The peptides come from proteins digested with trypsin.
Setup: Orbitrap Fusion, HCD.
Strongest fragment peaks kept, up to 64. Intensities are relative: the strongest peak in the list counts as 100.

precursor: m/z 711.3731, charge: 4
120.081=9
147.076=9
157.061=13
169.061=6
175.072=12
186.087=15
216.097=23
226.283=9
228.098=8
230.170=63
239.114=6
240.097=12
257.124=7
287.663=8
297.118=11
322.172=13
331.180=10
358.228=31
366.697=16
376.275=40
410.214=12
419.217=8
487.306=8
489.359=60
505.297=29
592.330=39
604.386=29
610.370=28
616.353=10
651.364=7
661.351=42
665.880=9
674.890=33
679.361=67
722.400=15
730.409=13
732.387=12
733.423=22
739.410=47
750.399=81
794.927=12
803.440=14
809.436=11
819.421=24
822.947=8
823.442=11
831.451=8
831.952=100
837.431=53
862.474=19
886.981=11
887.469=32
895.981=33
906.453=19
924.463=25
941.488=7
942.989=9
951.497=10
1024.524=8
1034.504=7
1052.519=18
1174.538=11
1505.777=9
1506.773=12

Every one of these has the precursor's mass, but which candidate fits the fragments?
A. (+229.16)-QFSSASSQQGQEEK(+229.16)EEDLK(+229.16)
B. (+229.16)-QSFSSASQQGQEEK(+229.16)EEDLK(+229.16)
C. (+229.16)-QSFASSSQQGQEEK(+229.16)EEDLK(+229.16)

A, namely (+229.16)-QFSSASSQQGQEEK(+229.16)EEDLK(+229.16). Matched fragment ions of the b and y series: 19 for A, 17 for B and 17 for C.

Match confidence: secure
Peaks accounted for: 120.08 imm(F), 147.08 int SS-CO, 157.06 int SS-H2O, 175.07 int SS, 186.09 int QG, 216.10 int SQ, 230.17 tag ion, 257.12 int QQ, 358.23 b1, 376.28 y1, 487.31 int EK(+229.16), 489.36 y2, 505.30 b2, 592.33 b3, 604.39 y3, 610.37 y6 2+, 616.35 int EEK(+229.16), 651.36 a4, 661.35 b4-H2O, 665.88 y7-H2O 2+, 674.89 y7 2+, 679.36 b4, 722.40 a5, 730.41 y8-H2O 2+, 732.39 b5-H2O, 733.42 y4, 739.41 y8 2+, 750.40 b5, 794.93 y9-NH3 2+, 803.44 y9 2+, 809.44 a6, 819.42 b6-H2O, 822.95 y10-H2O 2+, 823.44 y10-NH3 2+, 831.95 y10 2+, 837.43 b6, 862.47 y5, 886.98 y11-H2O 2+, 887.47 y11-NH3 2+, 895.98 y11 2+, 906.45 b7-H2O, 924.46 b7, 951.50 y12-NH3 2+, 1024.52 a8, 1034.50 b8-H2O, 1052.52 b8